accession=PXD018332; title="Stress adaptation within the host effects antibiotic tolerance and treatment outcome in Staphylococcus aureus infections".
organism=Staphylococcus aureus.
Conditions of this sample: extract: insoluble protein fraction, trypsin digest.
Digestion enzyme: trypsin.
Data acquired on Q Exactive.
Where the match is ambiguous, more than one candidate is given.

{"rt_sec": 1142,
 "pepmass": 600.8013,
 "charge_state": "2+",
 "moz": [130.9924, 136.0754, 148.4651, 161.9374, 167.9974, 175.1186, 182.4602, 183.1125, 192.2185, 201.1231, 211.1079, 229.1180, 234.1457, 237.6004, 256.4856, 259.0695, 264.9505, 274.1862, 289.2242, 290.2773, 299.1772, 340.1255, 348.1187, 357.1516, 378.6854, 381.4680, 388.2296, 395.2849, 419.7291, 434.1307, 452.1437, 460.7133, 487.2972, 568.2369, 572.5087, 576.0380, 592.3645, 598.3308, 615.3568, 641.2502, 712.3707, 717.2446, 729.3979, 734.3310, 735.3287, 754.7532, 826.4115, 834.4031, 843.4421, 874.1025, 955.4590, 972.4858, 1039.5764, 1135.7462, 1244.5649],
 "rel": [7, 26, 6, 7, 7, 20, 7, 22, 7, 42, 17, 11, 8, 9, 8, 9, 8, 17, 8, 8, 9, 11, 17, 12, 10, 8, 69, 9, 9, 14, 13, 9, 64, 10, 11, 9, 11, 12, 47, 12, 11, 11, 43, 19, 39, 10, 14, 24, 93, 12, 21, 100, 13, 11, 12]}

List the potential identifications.
EVENNQVNVR
Assignment confidence: 99%

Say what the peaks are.
175.1186 [y1+], 274.1862 [y2+], 388.2296 [y3+], 487.2972 [y4+], 615.3568 [y5+], 729.3979 [y6+], 843.4421 [y7+], 972.4858 [y8+], 229.1180 [b2+], 598.3308 [y5-NH3+], 712.3707 [y6-NH3+], 826.4115 [y7-NH3+], 955.4590 [y8-NH3+], 211.1079 [b2-H2O+], 568.2369 [b5-H2O+], 201.1231 [a2+], 357.1516 [NNQ internal]

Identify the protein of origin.
Threonine--tRNA ligase (thrS, P67584), residues 607 to 616.

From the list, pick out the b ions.
b2.

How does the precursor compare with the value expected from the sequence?
Since the calculated m/z is 600.8020, the error works out to -1.2 ppm.